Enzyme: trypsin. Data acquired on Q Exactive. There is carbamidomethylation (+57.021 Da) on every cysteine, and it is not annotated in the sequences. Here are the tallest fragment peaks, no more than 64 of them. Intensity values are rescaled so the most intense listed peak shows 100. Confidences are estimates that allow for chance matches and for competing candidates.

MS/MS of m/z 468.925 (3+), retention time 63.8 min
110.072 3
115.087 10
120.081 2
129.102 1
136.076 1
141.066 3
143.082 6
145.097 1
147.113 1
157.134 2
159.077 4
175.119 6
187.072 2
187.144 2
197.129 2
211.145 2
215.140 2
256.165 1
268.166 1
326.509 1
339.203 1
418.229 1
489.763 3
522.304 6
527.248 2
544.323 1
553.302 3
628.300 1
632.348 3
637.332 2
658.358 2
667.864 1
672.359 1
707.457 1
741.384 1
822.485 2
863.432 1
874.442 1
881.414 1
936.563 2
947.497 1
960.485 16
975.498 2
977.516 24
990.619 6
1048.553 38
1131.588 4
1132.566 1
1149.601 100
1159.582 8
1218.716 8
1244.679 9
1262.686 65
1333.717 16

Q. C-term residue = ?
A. R (arginine).

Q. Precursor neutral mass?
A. First m/z − 1.00728, then × 3: 1403.753 Da.

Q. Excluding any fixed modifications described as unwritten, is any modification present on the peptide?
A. The answer is no.

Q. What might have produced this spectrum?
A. AALTAPSRDTFVR [firm]

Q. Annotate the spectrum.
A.
mz,ion
175.12,y1
522.30,y4
637.33,y5
977.52,y8
1048.55,y9
1149.60,y10
1262.69,y11
1333.72,y12
143.08,b2
256.17,b3
1131.59,b11
863.43,y7-NH3
960.49,y8-NH3
1132.57,y10-NH3
1244.68,y11-H2O
658.36,y12-H2O(2+)
339.20,b4-H2O
115.09,a2
187.14,int. LT-CO
197.13,int. LT-H2O
215.14,int. LT
120.08,immonium F